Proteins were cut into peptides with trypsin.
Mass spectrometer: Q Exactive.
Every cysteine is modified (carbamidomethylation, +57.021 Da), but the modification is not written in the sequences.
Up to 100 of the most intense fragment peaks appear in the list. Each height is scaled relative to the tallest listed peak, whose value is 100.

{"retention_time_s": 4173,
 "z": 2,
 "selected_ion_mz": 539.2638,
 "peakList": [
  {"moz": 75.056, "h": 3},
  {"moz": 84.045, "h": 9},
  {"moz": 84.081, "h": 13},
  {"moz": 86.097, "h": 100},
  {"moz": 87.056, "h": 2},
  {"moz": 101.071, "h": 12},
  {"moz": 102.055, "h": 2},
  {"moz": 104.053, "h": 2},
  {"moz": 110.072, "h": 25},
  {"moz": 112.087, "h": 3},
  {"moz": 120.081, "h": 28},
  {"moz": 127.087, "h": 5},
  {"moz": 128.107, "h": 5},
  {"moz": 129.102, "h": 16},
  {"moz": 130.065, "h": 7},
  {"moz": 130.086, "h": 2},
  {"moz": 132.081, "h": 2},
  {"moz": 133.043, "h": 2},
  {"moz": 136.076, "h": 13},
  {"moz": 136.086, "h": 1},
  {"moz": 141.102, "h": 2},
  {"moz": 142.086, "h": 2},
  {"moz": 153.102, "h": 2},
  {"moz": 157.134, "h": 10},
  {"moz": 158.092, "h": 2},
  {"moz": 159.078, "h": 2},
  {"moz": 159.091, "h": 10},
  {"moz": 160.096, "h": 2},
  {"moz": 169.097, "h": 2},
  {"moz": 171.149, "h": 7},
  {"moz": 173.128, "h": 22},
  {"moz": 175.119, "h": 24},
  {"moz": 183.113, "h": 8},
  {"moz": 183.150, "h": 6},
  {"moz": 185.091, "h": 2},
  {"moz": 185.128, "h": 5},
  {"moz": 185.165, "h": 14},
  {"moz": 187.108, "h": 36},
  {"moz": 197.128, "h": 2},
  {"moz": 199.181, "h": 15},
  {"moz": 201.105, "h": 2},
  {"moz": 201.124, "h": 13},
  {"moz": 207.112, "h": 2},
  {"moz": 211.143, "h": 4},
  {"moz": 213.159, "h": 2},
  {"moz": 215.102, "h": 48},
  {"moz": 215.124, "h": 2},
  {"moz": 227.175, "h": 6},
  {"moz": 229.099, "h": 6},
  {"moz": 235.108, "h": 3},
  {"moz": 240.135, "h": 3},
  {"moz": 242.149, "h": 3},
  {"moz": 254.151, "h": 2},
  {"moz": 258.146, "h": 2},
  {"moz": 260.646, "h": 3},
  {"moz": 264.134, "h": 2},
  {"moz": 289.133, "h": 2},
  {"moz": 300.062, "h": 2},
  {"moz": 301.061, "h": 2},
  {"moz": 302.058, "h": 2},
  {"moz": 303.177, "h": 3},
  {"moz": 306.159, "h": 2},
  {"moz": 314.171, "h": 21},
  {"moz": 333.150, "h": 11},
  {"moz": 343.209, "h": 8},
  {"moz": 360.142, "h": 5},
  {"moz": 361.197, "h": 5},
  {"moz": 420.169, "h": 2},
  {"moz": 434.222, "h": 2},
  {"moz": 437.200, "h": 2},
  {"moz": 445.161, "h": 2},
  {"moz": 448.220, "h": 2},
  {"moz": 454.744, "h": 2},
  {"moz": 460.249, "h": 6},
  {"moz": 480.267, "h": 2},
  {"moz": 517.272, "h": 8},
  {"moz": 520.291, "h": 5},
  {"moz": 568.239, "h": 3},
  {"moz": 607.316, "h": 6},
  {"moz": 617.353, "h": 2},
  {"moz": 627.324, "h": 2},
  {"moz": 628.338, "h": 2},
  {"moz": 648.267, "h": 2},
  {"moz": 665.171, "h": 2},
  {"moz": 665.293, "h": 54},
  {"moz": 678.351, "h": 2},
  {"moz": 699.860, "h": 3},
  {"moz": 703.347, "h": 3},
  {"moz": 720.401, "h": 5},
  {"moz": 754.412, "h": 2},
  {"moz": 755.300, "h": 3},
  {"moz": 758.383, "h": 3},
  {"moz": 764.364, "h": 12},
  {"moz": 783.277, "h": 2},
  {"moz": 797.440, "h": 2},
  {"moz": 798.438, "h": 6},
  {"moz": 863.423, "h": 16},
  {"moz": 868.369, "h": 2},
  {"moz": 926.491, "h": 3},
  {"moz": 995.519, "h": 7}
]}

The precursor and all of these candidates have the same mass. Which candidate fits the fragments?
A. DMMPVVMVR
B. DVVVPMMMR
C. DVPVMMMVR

B, that is, DVVVPMMMR. Number of matched b and y ions: 1 for A, 10 for B and 3 for C.

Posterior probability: 0.90
Assignments: 104.053 Imm-M, 112.087 Imm-R-NH3, 158.092 y1-NH3, 175.119 y1, 187.108 a2, 215.102 b2, 289.133 y2-NH3, 306.159 y2, 314.171 b3, 333.150 y5^2+, 360.142 internal PMM, 420.169 y3-NH3, 437.200 y3, 568.239 y4, 648.267 y5-NH3, 665.293 y5, 764.364 y6, 863.423 y7